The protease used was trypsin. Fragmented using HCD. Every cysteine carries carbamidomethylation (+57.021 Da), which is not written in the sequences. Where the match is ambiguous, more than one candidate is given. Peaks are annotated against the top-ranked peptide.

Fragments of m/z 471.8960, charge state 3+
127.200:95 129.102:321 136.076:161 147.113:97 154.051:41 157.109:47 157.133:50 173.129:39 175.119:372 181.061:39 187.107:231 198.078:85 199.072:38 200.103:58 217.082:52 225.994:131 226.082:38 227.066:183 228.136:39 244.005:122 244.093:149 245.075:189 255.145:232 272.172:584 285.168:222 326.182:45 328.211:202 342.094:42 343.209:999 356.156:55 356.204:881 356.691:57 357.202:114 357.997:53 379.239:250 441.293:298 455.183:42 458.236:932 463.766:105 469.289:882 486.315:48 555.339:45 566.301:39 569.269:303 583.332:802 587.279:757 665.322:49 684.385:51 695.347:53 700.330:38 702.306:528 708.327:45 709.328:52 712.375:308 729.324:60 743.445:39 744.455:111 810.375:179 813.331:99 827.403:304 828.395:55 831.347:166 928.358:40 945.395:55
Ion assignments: 175.119 y(1); 272.172 y(2); 343.209 y(3); 458.236 y(4); 587.279 y(5); 702.306 y(6); 831.347 y(7); 945.395 y(8); 285.168 b(2); 356.204 b(3); 469.289 b(4); 583.332 b(5); 712.375 b(6); 356.691 b(6)++; 827.403 b(7); 157.109 y(1)-H2O; 255.145 y(2)-NH3; 326.182 y(3)-NH3; 569.269 y(5)-H2O; 813.331 y(7)-H2O; 928.358 y(8)-NH3; 566.301 b(5)-NH3; 695.347 b(6)-NH3; 810.375 b(7)-NH3; 328.211 a(3); 441.293 a(4); 555.339 a(5); 200.103 internal QA; 217.082 internal ED-CO; 226.082 internal NE-H2O; 227.066 internal ED-H2O; 228.136 internal LN; 244.093 internal NE; 245.075 internal ED
ID: RQALNEDEDAPR
Confidence: high
Could also be: nothing close
PTMs: none
Error: +1.2 ppm
Explained intensity: 79%
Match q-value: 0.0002
Measured neutral mass: 1412.666 Da
Stretches of unproven order: R1-Q2